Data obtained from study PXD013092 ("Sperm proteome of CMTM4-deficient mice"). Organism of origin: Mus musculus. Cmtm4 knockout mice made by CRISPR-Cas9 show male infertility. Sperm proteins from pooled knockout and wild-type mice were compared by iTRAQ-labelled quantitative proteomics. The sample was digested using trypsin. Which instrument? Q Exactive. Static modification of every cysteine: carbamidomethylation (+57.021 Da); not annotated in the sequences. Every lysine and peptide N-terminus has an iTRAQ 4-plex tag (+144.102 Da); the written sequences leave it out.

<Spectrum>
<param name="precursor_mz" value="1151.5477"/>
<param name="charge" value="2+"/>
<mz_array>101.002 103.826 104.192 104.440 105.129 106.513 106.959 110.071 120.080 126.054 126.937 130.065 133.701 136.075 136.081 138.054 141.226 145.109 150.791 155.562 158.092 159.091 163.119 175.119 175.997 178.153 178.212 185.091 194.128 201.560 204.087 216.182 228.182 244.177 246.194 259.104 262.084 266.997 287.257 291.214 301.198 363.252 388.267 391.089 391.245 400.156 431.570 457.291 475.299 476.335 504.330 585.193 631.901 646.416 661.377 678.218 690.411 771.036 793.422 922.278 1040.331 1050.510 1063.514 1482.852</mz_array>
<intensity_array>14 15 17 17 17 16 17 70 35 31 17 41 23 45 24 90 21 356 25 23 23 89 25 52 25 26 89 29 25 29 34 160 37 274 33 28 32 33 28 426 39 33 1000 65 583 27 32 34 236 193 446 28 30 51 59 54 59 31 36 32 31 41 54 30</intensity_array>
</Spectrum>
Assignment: VFIWTCDDASGNMWSPK
P(correct): 99%
Mods: only the fixed ones
Formula: C98[13C]6H152N24[15N]2O29S2
Calculated mass: 2301.0802 Da
Precursor mass error: +0.3 ppm
Share of listed intensity explained: 74%
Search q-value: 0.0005
Protein match: Protein SEC13 homolog (Sec13, Q9D1M0)
Observed mass: 2301.081 Da
Matched peaks:
m/z 120.080: immonium F
m/z 145.109: intact tag
m/z 159.091: immonium W
m/z 185.091: internal SP
m/z 216.182: a1
m/z 244.177: b1
m/z 259.104: internal SGN
m/z 262.084: internal TC
m/z 291.214: y1
m/z 363.252: a2
m/z 388.267: y2
m/z 391.089: internal CDD
m/z 391.245: b2
m/z 457.291: y3-H2O
m/z 475.299: y3
m/z 476.335: a3
m/z 504.330: b3
m/z 661.377: y4
m/z 690.411: b4
m/z 1050.510: y8